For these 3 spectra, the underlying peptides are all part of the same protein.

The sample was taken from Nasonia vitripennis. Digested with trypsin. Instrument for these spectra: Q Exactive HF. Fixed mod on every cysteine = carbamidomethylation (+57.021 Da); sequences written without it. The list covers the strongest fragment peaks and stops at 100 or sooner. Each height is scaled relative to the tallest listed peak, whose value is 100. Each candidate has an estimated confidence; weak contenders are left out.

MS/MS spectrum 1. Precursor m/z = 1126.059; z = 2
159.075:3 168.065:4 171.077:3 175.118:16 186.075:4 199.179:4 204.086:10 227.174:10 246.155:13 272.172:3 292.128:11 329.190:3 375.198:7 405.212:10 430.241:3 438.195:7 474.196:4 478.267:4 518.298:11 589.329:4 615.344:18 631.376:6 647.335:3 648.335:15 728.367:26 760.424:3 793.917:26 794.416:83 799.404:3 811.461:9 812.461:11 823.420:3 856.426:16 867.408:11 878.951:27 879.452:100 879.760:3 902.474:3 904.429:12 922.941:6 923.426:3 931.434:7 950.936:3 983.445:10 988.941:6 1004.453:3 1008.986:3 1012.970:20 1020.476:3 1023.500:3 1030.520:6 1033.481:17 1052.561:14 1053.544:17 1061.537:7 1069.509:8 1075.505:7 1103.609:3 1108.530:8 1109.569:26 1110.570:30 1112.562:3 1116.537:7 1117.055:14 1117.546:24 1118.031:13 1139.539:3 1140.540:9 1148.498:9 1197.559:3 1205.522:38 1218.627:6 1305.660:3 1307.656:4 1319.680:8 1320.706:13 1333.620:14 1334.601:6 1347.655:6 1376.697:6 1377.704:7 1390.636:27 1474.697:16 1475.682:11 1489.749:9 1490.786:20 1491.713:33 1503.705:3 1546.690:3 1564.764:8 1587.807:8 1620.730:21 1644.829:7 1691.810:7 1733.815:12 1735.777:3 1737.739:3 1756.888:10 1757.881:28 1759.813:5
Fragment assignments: y_1 +R at 175.118, y_2 +A at 246.155, y_3 +E at 375.198, y_5 +TI at 589.329, y_8 +GEE at 904.429, y_9 +E at 1033.481, y_10 +D at 1148.498, y_11 +G at 1205.522, y_12 +K at 1333.620, y_13 +G at 1390.636, y_15 +ET at 1620.730, y_16 +L at 1733.815, y_16 2+ at 867.408, y_17 2+ +Q at 931.434, y_18 2+ +Y at 1012.970, y_19 2+ +L at 1069.509, b_2 +IL at 227.174, b_4 +YQ at 518.298, b_5 +L at 631.376, b_6 +E at 760.424, b_10 at 1103.609, b_11 +D at 1218.627, b_12 +E at 1347.655, y_18-NH3 2+ at 1004.453, a_2 at 199.179, a_12 at 1319.680, p-H2O 2+ at 1117.055, p-NH3 2+ at 1117.546, int. LYQ at 405.212
Shortlist:
1. ILYQLETGKGDEGEETIEAR (near certain)

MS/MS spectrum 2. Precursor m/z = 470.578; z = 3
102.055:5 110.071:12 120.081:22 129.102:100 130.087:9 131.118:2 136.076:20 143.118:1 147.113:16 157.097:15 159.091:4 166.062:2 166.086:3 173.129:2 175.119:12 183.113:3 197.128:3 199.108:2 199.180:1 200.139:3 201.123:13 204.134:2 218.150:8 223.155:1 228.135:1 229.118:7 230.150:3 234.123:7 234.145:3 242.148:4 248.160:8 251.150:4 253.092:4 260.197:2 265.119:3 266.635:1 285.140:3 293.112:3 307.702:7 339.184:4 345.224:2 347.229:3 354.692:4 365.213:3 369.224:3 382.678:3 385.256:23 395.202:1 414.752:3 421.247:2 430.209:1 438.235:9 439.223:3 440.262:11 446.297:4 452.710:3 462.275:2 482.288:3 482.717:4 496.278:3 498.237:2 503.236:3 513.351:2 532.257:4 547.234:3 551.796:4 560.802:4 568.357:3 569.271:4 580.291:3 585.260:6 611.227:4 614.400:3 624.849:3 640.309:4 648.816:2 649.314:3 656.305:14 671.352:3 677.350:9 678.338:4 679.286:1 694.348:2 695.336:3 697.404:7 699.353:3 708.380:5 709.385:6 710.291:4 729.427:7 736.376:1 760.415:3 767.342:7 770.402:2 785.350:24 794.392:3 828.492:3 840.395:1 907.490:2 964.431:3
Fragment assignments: y_1 +K at 147.113, y_2 +T at 248.160, y_3 +V at 347.229, y_4 +V at 446.297, y_7 +NAE at 760.415, y_8 +F at 907.490, y_10 2+ +DH at 580.291, y_11 2+ +H at 648.816, b_2 +LH at 251.150, b_4 +DH at 503.236, b_6 2+ +FN at 382.678, b_8 +AE at 964.431, b_8 2+ at 482.717, y_1-H2O at 129.102, y_1-NH3 at 130.087, y_2-H2O at 230.150, y_11-NH3 2+ at 640.309, a_2 at 223.155, imm E at 102.055, imm H at 110.071, imm F at 120.081, y_11 2+ isotope at 649.314
Shortlist:
1. LHDHFNAEVVTK (near certain)
Looks chimeric with: YKEYVDTKPLR (3+, m/z 471.26): y_1 at 175.119, y_3 at 385.256, y_4 at 513.351, y_5 at 614.400, y_6 at 729.427, y_7 at 828.492

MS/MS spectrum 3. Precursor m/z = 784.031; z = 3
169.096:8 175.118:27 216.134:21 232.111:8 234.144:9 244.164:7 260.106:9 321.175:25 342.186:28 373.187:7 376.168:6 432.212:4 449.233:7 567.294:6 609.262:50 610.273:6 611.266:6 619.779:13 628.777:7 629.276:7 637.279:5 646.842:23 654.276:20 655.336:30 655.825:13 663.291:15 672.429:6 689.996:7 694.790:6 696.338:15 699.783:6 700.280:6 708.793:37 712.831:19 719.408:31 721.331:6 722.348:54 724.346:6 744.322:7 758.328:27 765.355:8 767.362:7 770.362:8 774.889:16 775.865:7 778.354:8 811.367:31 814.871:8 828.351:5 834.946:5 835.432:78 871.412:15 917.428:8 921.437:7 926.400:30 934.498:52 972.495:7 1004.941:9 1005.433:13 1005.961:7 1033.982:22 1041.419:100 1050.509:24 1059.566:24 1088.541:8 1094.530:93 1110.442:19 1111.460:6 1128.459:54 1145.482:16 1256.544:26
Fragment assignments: y_2 +SK at 234.144, y_3 +S at 321.175, y_4 +Q at 449.233, y_5 +C at 609.262, y_6 +L at 722.348, y_7 +L at 835.432, y_8 +V at 934.498, y_9 +C at 1094.530, y_11 2+ +SK at 655.336, y_13 2+ +DD at 770.362, y_17 2+ at 1004.941, b_3 +ANR at 342.186, b_5 +PQ at 567.294, b_6 +E at 696.338, b_7 +D at 811.367, b_8 +D at 926.400, b_9 +D at 1041.419, b_10 +S at 1128.459, b_11 +K at 1256.544, b_11 2+ at 628.777, b_12 2+ +C at 708.793, b_13 2+ +V at 758.328, b_14 2+ +L at 814.871, b_15 2+ +L at 871.412, y_2-H2O at 216.134, y_4-NH3 at 432.212, b_10-H2O at 1110.442, b_11-H2O 2+ at 619.779, b_12-H2O 2+ at 699.783, b_12-NH3 2+ at 700.280, p-NH3 3+ at 778.354, int. CV-CO at 232.111, int. CV at 260.106, int. CVL at 373.187, b_11 2+ isotope at 629.276, y_17 2+ isotope at 1005.433
Shortlist:
1. ANRPQEDDDSKCVLLCQSSK (near certain)

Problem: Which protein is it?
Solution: U5 small nuclear ribonucleoprotein 200 kDa helicase (100115700, A0A7M7G4R7).